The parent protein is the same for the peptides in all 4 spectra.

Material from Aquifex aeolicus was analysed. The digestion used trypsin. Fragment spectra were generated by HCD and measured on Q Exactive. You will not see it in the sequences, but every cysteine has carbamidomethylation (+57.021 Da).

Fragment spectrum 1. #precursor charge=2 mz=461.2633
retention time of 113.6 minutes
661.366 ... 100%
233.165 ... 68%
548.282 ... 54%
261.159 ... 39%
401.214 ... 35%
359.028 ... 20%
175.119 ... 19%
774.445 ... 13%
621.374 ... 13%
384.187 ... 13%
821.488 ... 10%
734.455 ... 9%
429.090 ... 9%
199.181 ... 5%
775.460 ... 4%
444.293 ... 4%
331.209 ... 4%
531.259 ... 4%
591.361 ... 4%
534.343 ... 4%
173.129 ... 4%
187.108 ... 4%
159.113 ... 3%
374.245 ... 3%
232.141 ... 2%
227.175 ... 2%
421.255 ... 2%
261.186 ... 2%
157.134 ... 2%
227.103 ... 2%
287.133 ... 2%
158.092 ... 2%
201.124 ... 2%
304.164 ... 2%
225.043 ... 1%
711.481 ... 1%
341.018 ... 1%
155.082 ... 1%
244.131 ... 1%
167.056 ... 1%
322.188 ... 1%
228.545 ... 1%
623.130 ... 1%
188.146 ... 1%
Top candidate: FLIFPER
Confidence: 99%
Fragment assignments:
y1-NH3 158.092
y1 175.119
internal LI-CO 199.181
internal PE 227.103
internal LI 227.175
a2 233.165
b2 261.159
y2-NH3 287.133
y2 304.164
b3 374.245
y3-NH3 384.187
y3 401.214
y4-NH3 531.259
y4 548.282
y5 661.366
y6 774.445
Apparently also in the isolation window: VSLSLVFR [z=2] - b2 187.108, y2 322.188, y3 421.255, y4 534.343, y5 621.374, y6 734.455, y7 821.488

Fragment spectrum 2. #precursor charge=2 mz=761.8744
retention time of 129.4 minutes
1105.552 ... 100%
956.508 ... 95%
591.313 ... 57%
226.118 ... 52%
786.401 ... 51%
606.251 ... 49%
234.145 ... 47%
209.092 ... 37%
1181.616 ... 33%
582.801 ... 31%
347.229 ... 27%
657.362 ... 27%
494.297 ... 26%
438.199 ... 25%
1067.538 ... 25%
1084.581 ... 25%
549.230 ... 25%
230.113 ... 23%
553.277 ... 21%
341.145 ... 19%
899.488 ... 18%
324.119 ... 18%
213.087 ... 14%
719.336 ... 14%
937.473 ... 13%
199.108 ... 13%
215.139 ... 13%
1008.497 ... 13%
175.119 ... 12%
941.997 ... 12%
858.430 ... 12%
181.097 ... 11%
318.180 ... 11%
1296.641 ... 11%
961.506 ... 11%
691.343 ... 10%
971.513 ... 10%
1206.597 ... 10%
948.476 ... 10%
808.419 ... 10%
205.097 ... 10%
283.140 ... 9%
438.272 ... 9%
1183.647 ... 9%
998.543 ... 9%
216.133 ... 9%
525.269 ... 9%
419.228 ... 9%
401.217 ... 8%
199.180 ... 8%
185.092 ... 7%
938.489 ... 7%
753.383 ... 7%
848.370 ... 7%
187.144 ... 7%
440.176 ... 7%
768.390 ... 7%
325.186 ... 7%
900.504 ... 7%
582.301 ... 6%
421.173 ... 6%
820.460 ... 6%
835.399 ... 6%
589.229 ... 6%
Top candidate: EPDPQGIEYFLSK
Confidence: 99%
Fragment assignments:
internal PD-CO 185.092
a2 199.108
b2-H2O 209.092
internal PD 213.087
y2-H2O 216.133
internal PQ 226.118
y2 234.145
internal PQG 283.140
b3-H2O 324.119
internal DPQ 341.145
y3 347.229
b4-H2O 421.173
internal PDPQ 438.199
y4 494.297
internal PQGIE 525.269
b5-H2O 549.230
y10-H2O++ 582.301
y10-NH3++ 582.801
y10++ 591.313
b6-H2O 606.251
y5 657.362
b7-H2O 719.336
y6-H2O 768.390
y6 786.401
b8-H2O 848.370
y7 899.488
y8-H2O 938.489
y8 956.508
y9-NH3 1067.538
y10 1181.616
y11 1296.641

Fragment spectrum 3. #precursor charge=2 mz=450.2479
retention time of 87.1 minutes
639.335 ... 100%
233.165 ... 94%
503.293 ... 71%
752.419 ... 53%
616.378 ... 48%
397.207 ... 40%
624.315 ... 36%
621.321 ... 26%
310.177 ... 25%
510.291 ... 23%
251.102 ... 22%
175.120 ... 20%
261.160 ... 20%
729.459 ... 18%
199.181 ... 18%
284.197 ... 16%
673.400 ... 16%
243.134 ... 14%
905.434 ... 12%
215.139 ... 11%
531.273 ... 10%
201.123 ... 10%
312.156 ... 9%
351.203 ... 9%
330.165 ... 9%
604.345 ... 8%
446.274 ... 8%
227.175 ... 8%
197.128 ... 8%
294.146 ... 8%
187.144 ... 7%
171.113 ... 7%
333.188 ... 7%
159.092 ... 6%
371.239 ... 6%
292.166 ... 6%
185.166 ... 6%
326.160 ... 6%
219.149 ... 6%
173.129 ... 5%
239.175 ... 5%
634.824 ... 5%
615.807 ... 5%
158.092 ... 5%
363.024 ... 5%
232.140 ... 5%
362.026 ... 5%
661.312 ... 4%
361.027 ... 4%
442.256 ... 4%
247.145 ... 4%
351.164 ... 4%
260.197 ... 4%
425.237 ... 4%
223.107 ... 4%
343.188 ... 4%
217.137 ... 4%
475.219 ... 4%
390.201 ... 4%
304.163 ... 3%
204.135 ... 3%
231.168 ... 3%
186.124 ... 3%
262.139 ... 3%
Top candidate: FLELSYK
Confidence: 99%
Fragment assignments:
internal LS-CO 173.129
internal LS 201.123
internal LE-CO 215.139
internal SY-CO 223.107
a2 233.165
internal LE 243.134
internal SY 251.102
b2 261.160
y2-H2O 292.166
y2 310.177
internal ELS-H2O 312.156
internal ELS 330.165
b3 390.201
y3 397.207
b4 503.293
y4 510.291
y5-H2O 621.321
y5 639.335
y6 752.419

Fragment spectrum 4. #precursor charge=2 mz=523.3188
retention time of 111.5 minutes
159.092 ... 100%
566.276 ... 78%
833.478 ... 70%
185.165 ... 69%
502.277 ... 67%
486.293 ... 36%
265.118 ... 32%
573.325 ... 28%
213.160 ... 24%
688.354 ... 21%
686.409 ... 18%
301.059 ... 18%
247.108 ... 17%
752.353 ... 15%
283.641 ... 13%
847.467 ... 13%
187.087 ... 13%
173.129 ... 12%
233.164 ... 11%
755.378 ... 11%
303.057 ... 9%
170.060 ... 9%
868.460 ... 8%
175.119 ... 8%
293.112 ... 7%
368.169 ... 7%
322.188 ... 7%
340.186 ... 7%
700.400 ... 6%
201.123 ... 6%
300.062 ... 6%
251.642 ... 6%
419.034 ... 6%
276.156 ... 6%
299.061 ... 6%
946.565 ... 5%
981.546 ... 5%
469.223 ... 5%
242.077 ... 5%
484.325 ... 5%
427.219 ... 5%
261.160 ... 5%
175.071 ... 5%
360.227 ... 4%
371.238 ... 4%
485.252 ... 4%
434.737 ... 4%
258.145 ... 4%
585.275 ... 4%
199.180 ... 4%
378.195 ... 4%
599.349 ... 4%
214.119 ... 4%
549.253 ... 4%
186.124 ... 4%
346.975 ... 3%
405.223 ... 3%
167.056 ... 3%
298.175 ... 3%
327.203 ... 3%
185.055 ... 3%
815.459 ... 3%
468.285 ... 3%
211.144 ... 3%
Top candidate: VIFLSPLEK
Confidence: 99%
Fragment assignments:
a2 185.165
b2 213.160
y2-H2O 258.145
y2 276.156
internal LSP 298.175
internal PLE 340.186
b3 360.227
internal SPLE 427.219
y4-H2O 468.285
y4 486.293
y5 573.325
y6 686.409
y7-H2O 815.459
y7 833.478
y8 946.565

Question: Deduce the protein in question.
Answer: DUF4214 domain-containing protein (aq_1079, O67172).

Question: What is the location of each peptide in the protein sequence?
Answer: EPDPQGIEYFLSK (74-86), FLIFPER (141-147), FLELSYK (326-332), VIFLSPLEK (385-393).

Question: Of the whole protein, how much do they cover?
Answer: That is 36 of 416 residues, so 9%.